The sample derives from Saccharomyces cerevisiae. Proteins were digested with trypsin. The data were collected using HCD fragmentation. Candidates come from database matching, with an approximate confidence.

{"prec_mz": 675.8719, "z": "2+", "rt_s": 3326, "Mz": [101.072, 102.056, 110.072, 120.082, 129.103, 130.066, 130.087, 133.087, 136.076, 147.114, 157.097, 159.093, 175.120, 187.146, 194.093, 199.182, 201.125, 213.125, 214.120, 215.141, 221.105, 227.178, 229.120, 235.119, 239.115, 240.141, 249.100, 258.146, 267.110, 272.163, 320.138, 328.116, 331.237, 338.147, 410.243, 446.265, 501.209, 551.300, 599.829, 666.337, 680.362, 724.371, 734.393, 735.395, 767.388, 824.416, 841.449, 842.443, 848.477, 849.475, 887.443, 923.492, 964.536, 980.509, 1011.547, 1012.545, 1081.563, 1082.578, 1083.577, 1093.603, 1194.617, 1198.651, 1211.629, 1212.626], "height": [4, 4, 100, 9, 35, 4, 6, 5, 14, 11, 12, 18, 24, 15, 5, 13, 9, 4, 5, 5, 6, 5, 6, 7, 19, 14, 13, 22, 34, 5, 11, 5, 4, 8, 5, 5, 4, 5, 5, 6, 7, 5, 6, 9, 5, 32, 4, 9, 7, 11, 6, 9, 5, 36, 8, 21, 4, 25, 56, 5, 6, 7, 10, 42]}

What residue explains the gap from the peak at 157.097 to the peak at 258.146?
Measured gap 101.049 versus residue mass 101.048: a match to threonine (T).

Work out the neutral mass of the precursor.
1349.729 Da, from (m/z − 1.00728) × 2.

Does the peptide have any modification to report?
Nope.

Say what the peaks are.
- 120.082: immonium F
- 129.103: a2
- 130.087: y1-NH3
- 147.114: y1
- 157.097: b2
- 214.120: internal-GVG
- 258.146: b3
- 272.163: internal-TLG
- 331.237: y3
- 410.243: b5-H2O
- 446.265: y4
- 680.362: y6
- 767.388: y7
- 824.416: y8
- 923.492: y9
- 980.509: y10
- 1093.603: y11
- 1194.617: y12

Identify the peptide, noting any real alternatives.
GVTLGVGSSFDALK, probability 99%

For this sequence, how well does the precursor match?
A theoretical m/z of 675.8668 puts the error at +7.5 ppm.

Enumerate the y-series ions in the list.
y1, y3, y4, y6, y7, y8, y9, y10, y11 and y12.